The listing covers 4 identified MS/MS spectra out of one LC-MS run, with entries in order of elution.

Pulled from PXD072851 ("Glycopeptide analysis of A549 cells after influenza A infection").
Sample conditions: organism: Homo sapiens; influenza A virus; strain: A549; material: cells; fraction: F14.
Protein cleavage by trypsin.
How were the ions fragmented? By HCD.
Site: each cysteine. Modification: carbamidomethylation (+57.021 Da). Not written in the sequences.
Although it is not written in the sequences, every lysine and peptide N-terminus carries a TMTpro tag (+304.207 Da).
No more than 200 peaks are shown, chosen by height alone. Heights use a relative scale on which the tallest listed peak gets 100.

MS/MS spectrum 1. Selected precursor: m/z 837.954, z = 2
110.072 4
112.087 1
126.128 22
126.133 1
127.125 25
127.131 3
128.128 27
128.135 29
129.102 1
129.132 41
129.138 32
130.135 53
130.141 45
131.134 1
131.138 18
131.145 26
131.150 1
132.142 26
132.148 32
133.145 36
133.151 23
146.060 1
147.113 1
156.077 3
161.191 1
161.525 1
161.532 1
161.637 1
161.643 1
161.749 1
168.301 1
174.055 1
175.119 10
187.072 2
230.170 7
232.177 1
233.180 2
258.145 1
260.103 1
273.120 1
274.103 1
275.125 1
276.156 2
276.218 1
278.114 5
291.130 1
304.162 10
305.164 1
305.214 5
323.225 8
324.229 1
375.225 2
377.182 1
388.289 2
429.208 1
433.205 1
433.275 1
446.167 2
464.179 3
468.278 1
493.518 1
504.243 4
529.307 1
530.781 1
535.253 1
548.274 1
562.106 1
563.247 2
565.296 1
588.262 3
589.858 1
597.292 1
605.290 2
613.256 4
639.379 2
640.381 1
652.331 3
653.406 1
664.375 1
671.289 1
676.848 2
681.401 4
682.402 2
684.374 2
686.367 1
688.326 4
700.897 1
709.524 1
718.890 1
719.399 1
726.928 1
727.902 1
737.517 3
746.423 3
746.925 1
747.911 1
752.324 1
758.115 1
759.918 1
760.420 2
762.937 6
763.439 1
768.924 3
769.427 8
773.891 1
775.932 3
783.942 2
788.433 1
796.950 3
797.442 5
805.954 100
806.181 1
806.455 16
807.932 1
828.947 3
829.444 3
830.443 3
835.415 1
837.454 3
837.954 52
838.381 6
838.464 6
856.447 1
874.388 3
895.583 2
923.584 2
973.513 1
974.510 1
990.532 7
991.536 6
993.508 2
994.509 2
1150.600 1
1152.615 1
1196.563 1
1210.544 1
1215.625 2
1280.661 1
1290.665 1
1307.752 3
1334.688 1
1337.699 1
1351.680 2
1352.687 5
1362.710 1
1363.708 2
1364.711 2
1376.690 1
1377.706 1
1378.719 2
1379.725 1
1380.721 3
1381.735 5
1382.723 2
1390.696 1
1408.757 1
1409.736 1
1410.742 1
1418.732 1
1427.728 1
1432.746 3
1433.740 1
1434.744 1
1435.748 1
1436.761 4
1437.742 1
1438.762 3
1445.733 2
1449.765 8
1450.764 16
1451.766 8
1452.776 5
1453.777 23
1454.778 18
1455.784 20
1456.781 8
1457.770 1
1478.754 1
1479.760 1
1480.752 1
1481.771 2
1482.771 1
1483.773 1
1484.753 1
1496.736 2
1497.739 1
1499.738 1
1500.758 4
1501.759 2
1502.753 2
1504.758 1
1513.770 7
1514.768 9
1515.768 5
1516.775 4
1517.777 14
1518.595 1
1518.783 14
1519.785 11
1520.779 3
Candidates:
- KGEM(+15.99)TAEER [90%]
Matched intensity: 60% | Species: Homo sapiens | Measured neutral mass: 1673.893 Da
Interpreted peaks:
805.954	prec-CH4SO++
130.135	tag reporter
837.954	prec++
130.141	tag reporter
129.132	tag reporter
133.145	tag reporter
129.138	tag reporter
132.148	tag reporter
128.135	tag reporter
128.128	tag reporter
131.145	tag reporter
132.142	tag reporter
127.125	tag reporter
133.151	tag reporter
126.128	tag reporter
131.138	tag reporter
806.455	prec-CH4SO++ iso1
175.119	y1
304.162	y2
305.214	cleaved tag
688.326	y6-CH4SO
504.243	y4
874.388	y8-CH4SO
588.262	y5-NH3
737.517	b1
127.131	tag reporter
828.947	prec-H2O++
1307.752	b7-CH4SO
829.444	prec-H2O++ iso1
605.290	y5
895.583	a3
923.584	b3
112.087	immonium R-NH3
131.134	tag reporter
752.324	y6
131.150	tag reporter
126.133	tag reporter
709.524	a1
305.164	y2 iso1
433.205	y3

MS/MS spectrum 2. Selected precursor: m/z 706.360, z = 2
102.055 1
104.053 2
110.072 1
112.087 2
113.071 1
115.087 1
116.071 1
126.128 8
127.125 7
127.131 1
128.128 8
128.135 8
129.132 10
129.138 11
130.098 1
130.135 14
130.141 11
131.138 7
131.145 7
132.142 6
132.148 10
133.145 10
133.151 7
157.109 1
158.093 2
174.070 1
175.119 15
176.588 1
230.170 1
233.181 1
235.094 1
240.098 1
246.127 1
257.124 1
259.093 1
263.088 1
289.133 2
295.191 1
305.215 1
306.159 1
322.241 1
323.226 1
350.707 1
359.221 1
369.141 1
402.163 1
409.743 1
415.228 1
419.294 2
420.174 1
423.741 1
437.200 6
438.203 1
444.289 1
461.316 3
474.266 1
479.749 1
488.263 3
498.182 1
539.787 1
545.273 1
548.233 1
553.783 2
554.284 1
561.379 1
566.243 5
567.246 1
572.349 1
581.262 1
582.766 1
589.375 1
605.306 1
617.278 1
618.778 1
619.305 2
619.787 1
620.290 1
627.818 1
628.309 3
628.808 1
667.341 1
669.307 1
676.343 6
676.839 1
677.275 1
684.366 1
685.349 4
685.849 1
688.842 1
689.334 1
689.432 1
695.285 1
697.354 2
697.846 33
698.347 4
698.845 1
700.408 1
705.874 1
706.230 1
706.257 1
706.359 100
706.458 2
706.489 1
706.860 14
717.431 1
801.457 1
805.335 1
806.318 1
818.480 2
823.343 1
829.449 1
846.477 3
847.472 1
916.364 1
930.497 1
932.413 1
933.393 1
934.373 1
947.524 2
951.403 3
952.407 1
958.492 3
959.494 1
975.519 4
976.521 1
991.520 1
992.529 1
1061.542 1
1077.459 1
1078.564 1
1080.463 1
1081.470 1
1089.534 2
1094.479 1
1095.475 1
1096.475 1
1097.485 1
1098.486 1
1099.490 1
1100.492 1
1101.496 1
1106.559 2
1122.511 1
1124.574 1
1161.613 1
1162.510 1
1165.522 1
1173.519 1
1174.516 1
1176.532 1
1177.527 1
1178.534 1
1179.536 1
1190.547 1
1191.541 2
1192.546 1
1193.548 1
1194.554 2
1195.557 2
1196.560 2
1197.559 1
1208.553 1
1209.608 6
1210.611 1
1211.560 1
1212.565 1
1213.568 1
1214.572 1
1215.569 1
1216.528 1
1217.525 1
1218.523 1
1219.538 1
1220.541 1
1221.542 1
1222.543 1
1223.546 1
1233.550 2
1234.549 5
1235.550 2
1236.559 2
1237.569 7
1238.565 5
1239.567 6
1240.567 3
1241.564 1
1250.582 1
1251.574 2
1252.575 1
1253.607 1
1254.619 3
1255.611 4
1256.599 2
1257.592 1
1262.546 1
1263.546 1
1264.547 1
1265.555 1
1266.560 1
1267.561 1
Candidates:
- RQQEEMMR [99%]
Matched intensity: 73% | Species: Homo sapiens | Measured neutral mass: 1410.705 Da
Interpreted peaks:
706.359	prec++
697.846	prec-NH3++
175.119	y1
706.860	prec++ iso1
130.135	tag reporter
129.138	tag reporter
130.141	tag reporter
133.145	tag reporter
129.132	tag reporter
132.148	tag reporter
126.128	tag reporter
128.135	tag reporter
128.128	tag reporter
133.151	tag reporter
127.125	tag reporter
131.145	tag reporter
131.138	tag reporter
132.142	tag reporter
437.200	y3
566.243	y4
698.347	prec-NH3++ iso1
975.519	b5
951.403	y7
488.263	b5++
846.477	b4
461.316	b1
958.492	b5-NH3
947.524	a5
697.354	prec-H2O++
818.480	a4
112.087	immonium R-NH3
553.783	b6++
1106.559	b6
104.053	immonium M
289.133	y2-NH3
158.093	y1-NH3
1089.534	b6-NH3
619.305	b7++
829.449	b4-NH3
823.343	y6
1078.564	a6
127.131	tag reporter
306.159	y2
933.393	y7-H2O
700.408	b3-NH3
423.741	b4++
157.109	y1-H2O
934.373	y7-NH3
572.349	b2-NH3
695.285	y5
305.215	cleaved tag
420.174	y3-NH3
548.233	y4-H2O
415.228	b4-NH3++
589.375	b2
717.431	b3
235.094	internal MM-CO
545.273	b6-NH3++
689.432	a3
561.379	a2
952.407	y7 iso1
102.055	immonium E
677.275	y5-H2O
263.088	internal MM
976.521	b5 iso1
259.093	internal EE
479.749	b5-NH3++
805.335	y6-H2O
438.203	y3 iso1
257.124	internal QQ
959.494	b5-NH3 iso1
554.284	b6++ iso1
806.318	y6-NH3
567.246	y4 iso1
698.845	prec-NH3++ iso2

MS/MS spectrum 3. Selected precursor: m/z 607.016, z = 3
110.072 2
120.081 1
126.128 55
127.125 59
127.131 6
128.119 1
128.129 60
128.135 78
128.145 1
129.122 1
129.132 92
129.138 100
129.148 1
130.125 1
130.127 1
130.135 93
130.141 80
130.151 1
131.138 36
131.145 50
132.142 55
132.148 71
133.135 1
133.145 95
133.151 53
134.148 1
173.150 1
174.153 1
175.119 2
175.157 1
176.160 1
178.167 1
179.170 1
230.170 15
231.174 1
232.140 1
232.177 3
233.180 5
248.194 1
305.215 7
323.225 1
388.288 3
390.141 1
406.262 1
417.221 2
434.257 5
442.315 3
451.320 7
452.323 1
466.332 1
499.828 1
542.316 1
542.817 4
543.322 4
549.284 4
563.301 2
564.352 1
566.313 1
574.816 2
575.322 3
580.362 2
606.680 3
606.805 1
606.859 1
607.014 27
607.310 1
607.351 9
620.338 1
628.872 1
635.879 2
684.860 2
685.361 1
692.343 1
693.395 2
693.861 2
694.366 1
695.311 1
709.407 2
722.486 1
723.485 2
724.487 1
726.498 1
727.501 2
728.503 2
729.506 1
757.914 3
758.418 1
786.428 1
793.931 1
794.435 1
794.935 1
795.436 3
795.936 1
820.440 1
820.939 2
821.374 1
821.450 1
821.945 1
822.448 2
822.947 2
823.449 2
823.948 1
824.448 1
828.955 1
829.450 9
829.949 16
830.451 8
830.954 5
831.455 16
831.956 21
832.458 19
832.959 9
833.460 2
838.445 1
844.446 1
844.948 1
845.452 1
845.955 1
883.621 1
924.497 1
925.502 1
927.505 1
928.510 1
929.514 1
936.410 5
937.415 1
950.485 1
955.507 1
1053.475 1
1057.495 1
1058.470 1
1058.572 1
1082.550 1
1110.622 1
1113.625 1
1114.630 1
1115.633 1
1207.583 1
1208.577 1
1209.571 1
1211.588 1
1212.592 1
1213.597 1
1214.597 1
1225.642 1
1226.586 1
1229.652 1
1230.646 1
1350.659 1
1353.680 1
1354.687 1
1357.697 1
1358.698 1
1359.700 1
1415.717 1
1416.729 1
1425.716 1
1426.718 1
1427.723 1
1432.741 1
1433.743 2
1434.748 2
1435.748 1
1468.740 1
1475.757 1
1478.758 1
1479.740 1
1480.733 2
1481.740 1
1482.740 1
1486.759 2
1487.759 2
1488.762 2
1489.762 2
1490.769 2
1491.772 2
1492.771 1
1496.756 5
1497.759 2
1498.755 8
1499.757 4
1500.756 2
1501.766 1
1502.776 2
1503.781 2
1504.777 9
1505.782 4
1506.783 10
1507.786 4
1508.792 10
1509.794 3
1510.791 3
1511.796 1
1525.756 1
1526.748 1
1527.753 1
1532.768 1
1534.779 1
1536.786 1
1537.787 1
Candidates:
- EEEEDKK [90%]
- EDKEEEK [5%]
The evidence is split between these peptides.
Matched intensity: 75% | Species: Homo sapiens | Measured neutral mass: 1818.026 Da
Interpreted peaks, assuming the first:
129.138	tag reporter
133.145	tag reporter
130.135	tag reporter
129.132	tag reporter
130.141	tag reporter
128.135	tag reporter
132.148	tag reporter
128.129	tag reporter
127.125	tag reporter
132.142	tag reporter
126.128	tag reporter
133.151	tag reporter
131.145	tag reporter
131.138	tag reporter
607.014	prec+++
607.351	prec+++ iso1
305.215	cleaved tag
451.320	y1
127.131	tag reporter
936.410	b5
434.257	b1
442.315	y2++
684.860	b6++
563.301	b2
693.395	y6++
692.343	b3
406.262	a1
937.415	b5 iso1
134.148	tag reporter
564.352	y4++
883.621	y2
499.828	y3++
628.872	y5++
452.323	y1 iso1
685.361	b6++ iso1
130.127	tag reporter

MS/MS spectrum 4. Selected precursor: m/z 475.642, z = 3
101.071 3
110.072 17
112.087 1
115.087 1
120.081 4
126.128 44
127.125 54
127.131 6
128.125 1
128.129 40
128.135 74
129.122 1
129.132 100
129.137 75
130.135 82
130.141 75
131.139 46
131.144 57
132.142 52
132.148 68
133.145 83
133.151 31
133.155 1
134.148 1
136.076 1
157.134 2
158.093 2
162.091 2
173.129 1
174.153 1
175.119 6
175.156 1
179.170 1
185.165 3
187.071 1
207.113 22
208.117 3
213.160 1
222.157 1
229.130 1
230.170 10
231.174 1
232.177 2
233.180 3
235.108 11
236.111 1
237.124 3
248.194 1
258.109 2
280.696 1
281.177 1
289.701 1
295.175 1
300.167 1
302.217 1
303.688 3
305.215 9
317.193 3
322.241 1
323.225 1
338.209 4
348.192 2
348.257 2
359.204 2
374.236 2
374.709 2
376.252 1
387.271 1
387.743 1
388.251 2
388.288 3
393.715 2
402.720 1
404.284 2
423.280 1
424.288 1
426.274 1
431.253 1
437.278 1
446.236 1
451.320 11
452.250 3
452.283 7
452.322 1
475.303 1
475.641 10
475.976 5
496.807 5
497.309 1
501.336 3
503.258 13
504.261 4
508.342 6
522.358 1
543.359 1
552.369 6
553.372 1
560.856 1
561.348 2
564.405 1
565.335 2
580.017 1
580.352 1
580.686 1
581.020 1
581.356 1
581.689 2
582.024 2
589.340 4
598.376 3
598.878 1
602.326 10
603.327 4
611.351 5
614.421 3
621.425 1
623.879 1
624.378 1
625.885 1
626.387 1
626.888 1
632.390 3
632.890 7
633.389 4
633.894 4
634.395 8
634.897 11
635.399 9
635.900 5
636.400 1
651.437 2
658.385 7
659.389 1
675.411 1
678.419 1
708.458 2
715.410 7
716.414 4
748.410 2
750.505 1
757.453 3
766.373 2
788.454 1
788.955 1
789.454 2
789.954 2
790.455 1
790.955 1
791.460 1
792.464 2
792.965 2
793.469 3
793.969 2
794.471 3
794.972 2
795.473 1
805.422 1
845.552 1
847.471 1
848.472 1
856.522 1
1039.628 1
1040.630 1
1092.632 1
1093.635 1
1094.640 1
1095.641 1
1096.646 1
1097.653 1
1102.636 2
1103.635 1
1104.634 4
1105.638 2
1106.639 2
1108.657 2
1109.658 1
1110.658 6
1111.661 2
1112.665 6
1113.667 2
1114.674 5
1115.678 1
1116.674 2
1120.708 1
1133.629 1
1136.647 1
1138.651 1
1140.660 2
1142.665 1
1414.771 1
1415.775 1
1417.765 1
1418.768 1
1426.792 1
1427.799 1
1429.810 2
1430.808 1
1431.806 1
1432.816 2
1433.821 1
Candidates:
- VRDVVTK [90%]
Matched intensity: 70% | Species: Homo sapiens | Measured neutral mass: 1423.904 Da
Interpreted peaks:
129.132	tag reporter
133.145	tag reporter
130.135	tag reporter
130.141	tag reporter
129.137	tag reporter
128.135	tag reporter
132.148	tag reporter
131.144	tag reporter
127.125	tag reporter
132.142	tag reporter
131.139	tag reporter
126.128	tag reporter
128.129	tag reporter
133.151	tag reporter
451.320	y1
475.641	prec+++
305.215	cleaved tag
658.385	b3-NH3
552.369	y2
127.131	tag reporter
475.976	prec+++ iso1
338.209	b3++
757.453	b4-NH3
404.284	b1
651.437	y3
112.087	immonium R-NH3
134.148	tag reporter
452.322	y1 iso1
128.125	tag reporter
675.411	b3
133.155	tag reporter
543.359	b2-NH3
659.389	b3-NH3 iso1
750.505	y4
437.278	b5++
387.743	b4++
553.372	y2 iso1
280.696	b2++
856.522	b5-NH3